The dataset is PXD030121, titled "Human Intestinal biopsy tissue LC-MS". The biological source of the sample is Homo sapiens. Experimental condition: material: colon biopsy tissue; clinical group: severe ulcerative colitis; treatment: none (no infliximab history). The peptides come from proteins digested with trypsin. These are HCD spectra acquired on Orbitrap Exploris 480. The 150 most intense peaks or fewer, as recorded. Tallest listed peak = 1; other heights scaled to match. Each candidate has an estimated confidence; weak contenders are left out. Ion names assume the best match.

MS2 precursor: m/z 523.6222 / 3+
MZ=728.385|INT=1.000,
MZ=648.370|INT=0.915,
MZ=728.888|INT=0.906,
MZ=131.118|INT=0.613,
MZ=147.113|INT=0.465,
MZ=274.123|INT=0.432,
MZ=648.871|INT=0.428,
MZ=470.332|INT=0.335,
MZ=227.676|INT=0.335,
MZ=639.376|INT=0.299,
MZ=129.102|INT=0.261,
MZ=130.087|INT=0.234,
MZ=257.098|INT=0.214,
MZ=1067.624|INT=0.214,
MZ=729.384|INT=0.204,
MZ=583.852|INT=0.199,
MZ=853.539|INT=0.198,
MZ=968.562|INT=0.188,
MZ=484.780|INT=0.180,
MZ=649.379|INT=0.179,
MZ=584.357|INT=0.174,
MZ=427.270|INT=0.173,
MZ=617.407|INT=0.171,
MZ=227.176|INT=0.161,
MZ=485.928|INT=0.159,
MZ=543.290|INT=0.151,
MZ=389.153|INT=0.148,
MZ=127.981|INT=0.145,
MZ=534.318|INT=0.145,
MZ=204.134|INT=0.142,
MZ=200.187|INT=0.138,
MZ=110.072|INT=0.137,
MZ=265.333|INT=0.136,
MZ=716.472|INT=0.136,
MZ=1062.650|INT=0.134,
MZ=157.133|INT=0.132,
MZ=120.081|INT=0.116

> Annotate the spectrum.
m/z 147.11: y1 +K
m/z 470.33: y4 +PLL
m/z 617.41: y5 +F
m/z 716.47: y6 +V
m/z 853.54: y7 +H
m/z 427.27: y7(2+)
m/z 968.56: y8 +D
m/z 484.78: y8(2+)
m/z 1067.62: y9 +V
m/z 534.32: y9(2+)
m/z 583.85: y10(2+) +V
m/z 648.37: y11(2+) +E
m/z 728.39: y12(2+) +C[Carbamidomethyl]
m/z 485.93: y12(3+)
m/z 274.12: b2 +LC[Carbamidomethyl]
m/z 129.10: y1-H2O
m/z 130.09: y1-NH3
m/z 639.38: y11-H2O(2+)
m/z 227.18: int. LL
m/z 389.15: int. C[Carbamidomethyl]EV
m/z 110.07: imm H
m/z 120.08: imm F
m/z 584.36: y10(2+) isotope
m/z 648.87: y11(2+) isotope
m/z 728.89: y12(2+) isotope
m/z 729.38: y12(2+) 2nd isotope

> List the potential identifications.
LC[Carbamidomethyl]EVVDHVFPLLK - secure